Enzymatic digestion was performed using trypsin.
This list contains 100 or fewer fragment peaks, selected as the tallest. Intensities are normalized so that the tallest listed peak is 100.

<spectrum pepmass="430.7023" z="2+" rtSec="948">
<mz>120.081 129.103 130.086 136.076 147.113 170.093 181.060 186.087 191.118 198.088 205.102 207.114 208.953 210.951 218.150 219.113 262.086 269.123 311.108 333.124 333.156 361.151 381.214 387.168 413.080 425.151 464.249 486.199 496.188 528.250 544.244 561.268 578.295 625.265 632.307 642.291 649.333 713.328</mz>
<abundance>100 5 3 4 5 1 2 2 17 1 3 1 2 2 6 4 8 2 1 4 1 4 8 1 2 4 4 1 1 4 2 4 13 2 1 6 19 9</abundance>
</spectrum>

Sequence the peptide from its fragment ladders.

The neutral mass calculated from the precursor m/z 430.7023 and charge 2+ is 859.390 Da.

With water plus a proton (19.018) as the starting point, the y ladder from the C-terminus reads:
y1 147.113: +128.095 = K
y2 218.150: +71.037 = A
y3 381.214: +163.064 = Y
y4 528.250: +147.036 = M(+15.99)
y5 642.291: +114.041 = N
y6 713.328: +71.037 = A
From the final y ion to the whole peptide (MH+): 147.07 = F

b-ion series, N-terminus onward, starting at 1.007 (a proton):
b2 219.113: +218.106 = a gap that fits A + F (order open)
b3 333.156: +114.043 = N

The peptide comes out as FANM(ox)YAK, calculated mass 859.390 Da.

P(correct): 99%
Labelled peaks:
147.113 → y1+
218.150 → y2+
381.214 → y3+
528.250 → y4+
642.291 → y5+
713.328 → y6+
219.113 → b2+
333.156 → b3+
129.103 → y1-H2O+
130.086 → y1-NH3+
464.249 → y4-CH4SO+
578.295 → y5-CH4SO+
625.265 → y5-NH3+
649.333 → y6-CH4SO+
191.118 → a2+
186.087 → AN internal
262.086 → NM(ox) internal
311.108 → M(ox)Y internal
333.124 → ANM(ox) internal
425.151 → NM(ox)Y internal
496.188 → ANM(ox)Y internal
120.081 → F immonium
136.076 → Y immonium